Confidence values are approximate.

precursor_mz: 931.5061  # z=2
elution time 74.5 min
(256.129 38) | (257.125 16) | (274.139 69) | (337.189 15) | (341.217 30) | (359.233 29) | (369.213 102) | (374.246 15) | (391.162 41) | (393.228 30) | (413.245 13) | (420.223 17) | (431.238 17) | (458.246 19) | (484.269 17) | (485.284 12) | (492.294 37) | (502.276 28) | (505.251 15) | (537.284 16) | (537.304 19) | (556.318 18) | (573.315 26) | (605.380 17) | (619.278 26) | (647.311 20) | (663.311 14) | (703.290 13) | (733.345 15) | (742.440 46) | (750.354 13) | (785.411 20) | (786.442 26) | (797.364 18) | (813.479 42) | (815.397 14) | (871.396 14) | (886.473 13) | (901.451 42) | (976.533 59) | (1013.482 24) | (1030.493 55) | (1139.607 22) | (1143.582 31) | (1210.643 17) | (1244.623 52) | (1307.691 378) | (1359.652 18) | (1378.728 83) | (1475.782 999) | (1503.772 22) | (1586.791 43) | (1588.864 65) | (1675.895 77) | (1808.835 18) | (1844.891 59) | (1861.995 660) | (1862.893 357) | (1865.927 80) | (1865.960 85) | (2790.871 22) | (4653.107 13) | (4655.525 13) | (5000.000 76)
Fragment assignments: 393.228 = y3 +AFR; 492.294 = y4 +V; 605.380 = y5 +L; 742.440 = y6 +H; 813.479 = y7 +A; 976.533 = y8 +Y; 1139.607 = y9 +Y; 1210.643 = y10 +A; 1307.691 = y11 +P; 1378.728 = y12 +A; 1475.782 = y13 +P; 1588.864 = y14 +I; 1675.895 = y15 +S; 274.139 = b3 +SVS; 484.269 = b5 +IP; 886.473 = b9; 256.129 = b3-H2O; 369.213 = b4-H2O; 537.304 = b6-H2O; 1861.995 = p; 337.189 = int PAPA; 663.311 = int PAPAYY
Proposed peptides:
* SVSIPAPAYYAHLVAFR, near certain, 99%
Elemental formula: C89H132N22O22
Calculated monoisotopic mass: 1860.9887 Da
Error: +4.8 ppm
Explained intensity: 65%
Cleavages seen: 13 of 16
Observed mass: 1860.998 Da
Order not shown by the fragments: S1-V2, A15-R17

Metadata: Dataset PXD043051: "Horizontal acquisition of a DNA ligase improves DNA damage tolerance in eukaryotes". Sample: Adineta vaga. The sample: material: whole animal soluble protein extract. Enzyme: trypsin. Instrument for these spectra: timsTOF Pro.